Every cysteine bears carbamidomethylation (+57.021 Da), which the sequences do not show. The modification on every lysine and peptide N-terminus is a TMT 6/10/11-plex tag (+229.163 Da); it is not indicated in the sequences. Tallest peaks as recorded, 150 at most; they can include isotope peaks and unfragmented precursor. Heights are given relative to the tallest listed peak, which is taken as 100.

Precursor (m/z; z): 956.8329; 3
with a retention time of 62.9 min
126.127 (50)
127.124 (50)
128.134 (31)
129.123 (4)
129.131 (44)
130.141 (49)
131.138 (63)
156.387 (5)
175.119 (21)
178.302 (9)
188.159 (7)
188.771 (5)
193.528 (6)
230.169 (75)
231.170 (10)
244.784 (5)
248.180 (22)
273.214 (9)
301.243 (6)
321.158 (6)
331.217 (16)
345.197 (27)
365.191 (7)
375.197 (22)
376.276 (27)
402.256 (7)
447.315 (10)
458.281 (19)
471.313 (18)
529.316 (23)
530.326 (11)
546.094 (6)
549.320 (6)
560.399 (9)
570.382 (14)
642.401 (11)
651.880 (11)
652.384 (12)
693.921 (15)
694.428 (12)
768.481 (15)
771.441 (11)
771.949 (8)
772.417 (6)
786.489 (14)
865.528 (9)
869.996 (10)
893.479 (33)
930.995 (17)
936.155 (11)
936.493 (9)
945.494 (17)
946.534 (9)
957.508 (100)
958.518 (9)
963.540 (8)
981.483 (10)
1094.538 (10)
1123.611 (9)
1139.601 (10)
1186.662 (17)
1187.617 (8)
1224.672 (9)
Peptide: DIAITSDKPAAAVGM(+15.99)AGSFTDAER
Certainty: probable
Calculated monoisotopic mass: 2867.4741 Da
Share of listed intensity explained: 50%
Bond coverage: 10 of 23
Protein: Kinesin-1 heavy chain (Kif5b, Q61768)
Position in protein: 395-418
Residues whose order the peaks leave open: T5-D7, P9-A11, A12-F19, T20-D21, A22-E23
Marked peaks: reporter ion at 126.127, reporter ion at 127.124, reporter ion at 128.134, reporter ion at 129.131, reporter ion at 130.141, reporter ion at 131.138, y1 at 175.119, intact tag at 230.169, intact tag 13C at 231.170, b1 at 345.197, y3 at 375.197, b2 at 458.281, b3 at 529.316, b4 at 642.401, b8²⁺ at 651.880, b8²⁺ 13C at 652.384, b11²⁺ at 771.441, b11²⁺ 13C at 771.949, b7 at 945.494, b19²⁺ at 1139.601

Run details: Species listed for the study: Homo sapiens and Mus musculus. Conditions of this sample: method: TMT isobaric labelling, high pH reversed-phase fractionation, nanoLC-MS/MS DDA; fraction: fraction 11. The digesting enzyme was trypsin. Spectra were acquired by HCD fragmentation.